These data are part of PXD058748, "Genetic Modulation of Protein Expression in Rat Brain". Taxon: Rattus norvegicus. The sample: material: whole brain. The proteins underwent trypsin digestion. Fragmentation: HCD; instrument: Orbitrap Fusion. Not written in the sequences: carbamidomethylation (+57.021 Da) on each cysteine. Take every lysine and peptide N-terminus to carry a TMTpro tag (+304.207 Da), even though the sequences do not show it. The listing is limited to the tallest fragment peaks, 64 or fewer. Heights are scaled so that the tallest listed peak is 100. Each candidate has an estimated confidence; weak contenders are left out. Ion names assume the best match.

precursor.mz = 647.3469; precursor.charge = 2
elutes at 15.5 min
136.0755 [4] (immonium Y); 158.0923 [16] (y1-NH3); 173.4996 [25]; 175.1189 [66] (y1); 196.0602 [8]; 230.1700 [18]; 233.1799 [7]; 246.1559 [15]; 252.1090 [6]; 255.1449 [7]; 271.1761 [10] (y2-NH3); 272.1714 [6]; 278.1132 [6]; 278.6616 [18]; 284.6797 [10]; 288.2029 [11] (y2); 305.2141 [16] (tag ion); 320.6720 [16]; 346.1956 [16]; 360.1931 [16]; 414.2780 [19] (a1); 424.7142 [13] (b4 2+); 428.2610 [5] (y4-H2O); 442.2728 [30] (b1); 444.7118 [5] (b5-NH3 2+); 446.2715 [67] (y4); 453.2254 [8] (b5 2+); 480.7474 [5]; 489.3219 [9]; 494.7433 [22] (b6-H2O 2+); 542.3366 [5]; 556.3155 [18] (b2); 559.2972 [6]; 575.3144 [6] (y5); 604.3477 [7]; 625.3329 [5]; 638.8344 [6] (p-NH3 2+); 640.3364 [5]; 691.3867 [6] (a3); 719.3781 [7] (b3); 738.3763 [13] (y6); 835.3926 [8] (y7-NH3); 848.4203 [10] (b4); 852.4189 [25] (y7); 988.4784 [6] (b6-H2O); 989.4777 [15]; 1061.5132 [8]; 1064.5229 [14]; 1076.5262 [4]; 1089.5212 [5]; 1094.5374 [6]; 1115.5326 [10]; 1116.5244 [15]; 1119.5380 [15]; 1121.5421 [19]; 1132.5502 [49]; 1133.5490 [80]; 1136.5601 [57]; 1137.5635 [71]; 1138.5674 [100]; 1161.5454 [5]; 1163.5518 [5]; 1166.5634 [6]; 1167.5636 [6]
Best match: HNYEGTLR - very strong, 99%
Formula: C50[13C]7H89N15[15N]2O17 | Calculated mass: 1292.6798 Da | Precursor error: -0.4 ppm | Intensity explained: 36% | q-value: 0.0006 | Protein match: Ubiquitin carboxyl-terminal hydrolase 7 (Usp7, Q4VSI4) | Residues: 856-863 | Protein's organism: Rattus norvegicus | Precursor neutral mass: 1292.679 Da | Residues whose order the peaks leave open: none